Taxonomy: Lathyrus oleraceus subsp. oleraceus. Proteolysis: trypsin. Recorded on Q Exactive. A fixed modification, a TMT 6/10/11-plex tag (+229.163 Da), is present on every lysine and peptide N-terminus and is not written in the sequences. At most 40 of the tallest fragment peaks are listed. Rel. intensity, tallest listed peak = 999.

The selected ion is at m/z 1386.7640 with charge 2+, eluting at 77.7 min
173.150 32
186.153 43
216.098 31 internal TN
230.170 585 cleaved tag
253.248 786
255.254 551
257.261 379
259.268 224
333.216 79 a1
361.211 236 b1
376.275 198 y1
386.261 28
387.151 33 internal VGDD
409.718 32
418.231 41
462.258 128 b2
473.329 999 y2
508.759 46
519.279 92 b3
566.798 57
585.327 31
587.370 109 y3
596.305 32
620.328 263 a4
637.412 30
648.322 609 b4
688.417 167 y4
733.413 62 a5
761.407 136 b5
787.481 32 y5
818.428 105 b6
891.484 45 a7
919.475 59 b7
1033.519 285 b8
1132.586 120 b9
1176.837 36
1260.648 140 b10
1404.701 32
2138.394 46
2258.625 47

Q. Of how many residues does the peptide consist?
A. 22 residues long.

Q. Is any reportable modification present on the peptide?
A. No, nothing to report.

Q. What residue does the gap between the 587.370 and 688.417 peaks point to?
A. The interval measures 101.047 and matches threonine (T), residue mass 101.048.

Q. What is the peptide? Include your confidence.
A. MTGEIGTNVQIVGDDLLVTNPK
Chance of being right: 0.99
Close rivals: none found